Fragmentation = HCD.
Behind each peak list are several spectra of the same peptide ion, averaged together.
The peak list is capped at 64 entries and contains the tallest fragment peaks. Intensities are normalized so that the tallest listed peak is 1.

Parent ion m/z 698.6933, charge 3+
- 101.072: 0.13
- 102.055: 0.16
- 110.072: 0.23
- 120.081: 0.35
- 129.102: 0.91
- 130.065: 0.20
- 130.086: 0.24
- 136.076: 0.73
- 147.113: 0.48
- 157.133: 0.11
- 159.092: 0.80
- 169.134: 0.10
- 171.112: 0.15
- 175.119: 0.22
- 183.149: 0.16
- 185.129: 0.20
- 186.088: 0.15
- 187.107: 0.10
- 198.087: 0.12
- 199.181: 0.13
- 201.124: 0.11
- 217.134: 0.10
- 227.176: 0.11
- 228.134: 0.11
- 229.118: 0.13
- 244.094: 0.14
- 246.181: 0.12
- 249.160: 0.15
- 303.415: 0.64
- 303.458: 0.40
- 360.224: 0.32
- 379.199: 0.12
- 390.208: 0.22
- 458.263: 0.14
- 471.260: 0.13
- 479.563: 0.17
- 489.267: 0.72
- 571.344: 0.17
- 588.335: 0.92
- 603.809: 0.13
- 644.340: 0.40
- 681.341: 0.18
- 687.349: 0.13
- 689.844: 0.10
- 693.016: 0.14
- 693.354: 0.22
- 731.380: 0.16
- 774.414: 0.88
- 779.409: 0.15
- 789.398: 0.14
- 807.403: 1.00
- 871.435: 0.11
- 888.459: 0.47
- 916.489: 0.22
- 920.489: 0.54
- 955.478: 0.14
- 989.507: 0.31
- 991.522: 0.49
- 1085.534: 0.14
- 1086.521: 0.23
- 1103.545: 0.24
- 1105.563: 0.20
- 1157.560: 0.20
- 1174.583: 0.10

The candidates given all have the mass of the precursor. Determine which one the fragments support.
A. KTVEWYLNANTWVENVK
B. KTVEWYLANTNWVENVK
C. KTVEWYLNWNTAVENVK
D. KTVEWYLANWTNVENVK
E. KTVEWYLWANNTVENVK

Answer: B

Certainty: confident, 99%
Peak identities:
ion	m/z
immonium E	102.055
y1-H2O	129.102
y1-NH3	130.086
immonium Y	136.076
y1	147.113
internal LA-CO	157.133
immonium W	159.092
internal LA	185.129
internal AN	186.088
internal TV	201.124
internal VE	229.118
internal EN	244.094
y2	246.181
y3	360.224
y6-NH3^2+	379.199
b4	458.263
y4-H2O	471.260
y4	489.267
y5	588.335
b10^2+	603.809
b5	644.340
precursor-NH3^3+	693.016
precursor-NH3^3+ iso1	693.354
y6	774.414
a6	779.409
b6-H2O	789.398
b6	807.403
y7-NH3	871.435
y7	888.459
b7	920.489
y8	989.507
b8	991.522
y9-H2O	1085.534
y9-NH3	1086.521
y9	1103.545
b9	1105.563
y10-NH3	1157.560
y10	1174.583